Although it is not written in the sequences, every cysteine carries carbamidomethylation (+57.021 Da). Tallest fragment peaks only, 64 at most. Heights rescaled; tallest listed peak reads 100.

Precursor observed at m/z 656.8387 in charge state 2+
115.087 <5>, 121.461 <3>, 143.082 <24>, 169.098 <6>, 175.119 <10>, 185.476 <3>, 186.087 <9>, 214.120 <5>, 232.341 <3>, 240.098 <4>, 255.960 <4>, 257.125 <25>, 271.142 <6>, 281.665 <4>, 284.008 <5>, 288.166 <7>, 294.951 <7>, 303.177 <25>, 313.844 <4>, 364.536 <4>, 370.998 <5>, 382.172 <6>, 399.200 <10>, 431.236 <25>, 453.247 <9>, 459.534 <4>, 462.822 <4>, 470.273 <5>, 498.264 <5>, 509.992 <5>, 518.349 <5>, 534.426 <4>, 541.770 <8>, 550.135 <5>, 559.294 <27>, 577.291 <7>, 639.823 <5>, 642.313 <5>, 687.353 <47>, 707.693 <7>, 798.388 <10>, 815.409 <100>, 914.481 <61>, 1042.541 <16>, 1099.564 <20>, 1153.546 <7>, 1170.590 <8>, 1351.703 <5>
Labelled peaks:
115.087 a2
143.082 b2
175.119 y1
186.087 GQ internal
214.120 b3
257.125 QQ internal
271.142 b4
303.177 y2
382.172 b5-NH3
399.200 b5
431.236 y3
470.273 a6
498.264 b6
541.770 y9-NH3²⁺
559.294 y4
577.291 y10-NH3²⁺
687.353 y5
798.388 y6-NH3
815.409 y6
914.481 y7
1042.541 y8
1099.564 y9
1170.590 y10
Potential peptides:
1) AAAGQVQQQQQR, 0.99
Mods: none
Error: -1.2 ppm
Intensity explained: 79%
Bond coverage: 10 of 11
Organism: Homo sapiens
Measured neutral mass: 1311.663 Da
Order taken from the database: none

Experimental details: The sample was sourced from Homo sapiens. The fragments were produced by HCD.